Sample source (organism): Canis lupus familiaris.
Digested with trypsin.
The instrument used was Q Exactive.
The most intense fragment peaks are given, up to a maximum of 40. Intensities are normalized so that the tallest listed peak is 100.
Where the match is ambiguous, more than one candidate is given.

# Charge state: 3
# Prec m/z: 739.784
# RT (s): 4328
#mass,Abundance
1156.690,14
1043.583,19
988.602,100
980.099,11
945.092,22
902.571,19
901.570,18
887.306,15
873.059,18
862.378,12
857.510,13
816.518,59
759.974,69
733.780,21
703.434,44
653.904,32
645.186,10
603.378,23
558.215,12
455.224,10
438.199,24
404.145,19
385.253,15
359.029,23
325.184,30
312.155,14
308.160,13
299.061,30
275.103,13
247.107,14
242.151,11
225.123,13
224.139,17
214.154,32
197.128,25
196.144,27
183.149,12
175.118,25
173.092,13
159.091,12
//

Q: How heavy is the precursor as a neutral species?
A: 2216.330 Da, which is the difference m/z − 1.00728 multiplied by 3.

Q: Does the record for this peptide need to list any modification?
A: No modifications to list.

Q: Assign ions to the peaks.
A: 175.118 [y(1)+], 197.128 [int(VP)], 214.154 [a(2)+], 224.139 [b(2)-H2O+], 225.123 [b(2)-NH3+], 242.151 [b(2)+], 312.155 [b(3)-NH3+], 385.253 [y(3)+], 455.224 [b(5)-H2O+], 603.378 [y(11)++], 653.904 [y(12)++], 703.434 [y(13)++], 733.780 [prec-H2O+++], 759.974 [y(14)++], 816.518 [y(15)++], 873.059 [y(16)++], 901.570 [y(17)++], 945.092 [y(18)++], 980.099 [y(19)-NH3++], 988.602 [y(19)++]

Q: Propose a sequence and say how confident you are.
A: QLSSGLLLVTGPLALNRVPLR - 99%

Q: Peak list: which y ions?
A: y1, y3, y11, y12, y13, y14, y15, y16, y17, y18 and y19.

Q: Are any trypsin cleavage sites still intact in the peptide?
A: 1, namely after R17.